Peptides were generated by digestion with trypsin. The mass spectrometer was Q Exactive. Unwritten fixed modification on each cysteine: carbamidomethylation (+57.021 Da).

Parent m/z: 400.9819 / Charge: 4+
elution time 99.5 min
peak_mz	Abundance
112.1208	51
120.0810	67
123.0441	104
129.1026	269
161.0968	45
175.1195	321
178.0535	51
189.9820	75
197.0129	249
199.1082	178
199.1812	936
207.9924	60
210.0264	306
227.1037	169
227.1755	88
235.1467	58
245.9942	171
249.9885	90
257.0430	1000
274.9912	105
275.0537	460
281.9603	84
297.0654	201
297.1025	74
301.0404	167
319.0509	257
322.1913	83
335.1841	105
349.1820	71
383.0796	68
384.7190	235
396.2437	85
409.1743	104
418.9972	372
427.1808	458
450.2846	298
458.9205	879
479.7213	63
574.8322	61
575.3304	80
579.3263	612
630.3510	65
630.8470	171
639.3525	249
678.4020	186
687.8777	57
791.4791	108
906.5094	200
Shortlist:
  LIPENKDLVEKFR, near certain
PTMs: none
Chemical formula: C73H121N19O21
Theoretical neutral mass: 1599.8984 Da
Error: +0.0 ppm
Intensity explained: 48%
Bond coverage: 10 of 12
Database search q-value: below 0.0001
Precursor neutral mass: 1599.898 Da
Residues the ladder does not order: N5-K6
Fragment matches: y1 (175.1195), y2 (322.1913), y3 (450.2846), y4 (579.3263), y5 (678.4020), y6 (791.4791), y6²⁺ (396.2437), y7 (906.5094), y9²⁺ (574.8322), y10²⁺ (639.3525), y11²⁺ (687.8777), y11³⁺ (458.9205), b2 (227.1755), y10-H2O²⁺ (630.3510), y10-NH3²⁺ (630.8470), a2 (199.1812), PE-CO internal (199.1082), PE internal (227.1037), imm F (120.0810), y9²⁺ iso1 (575.3304)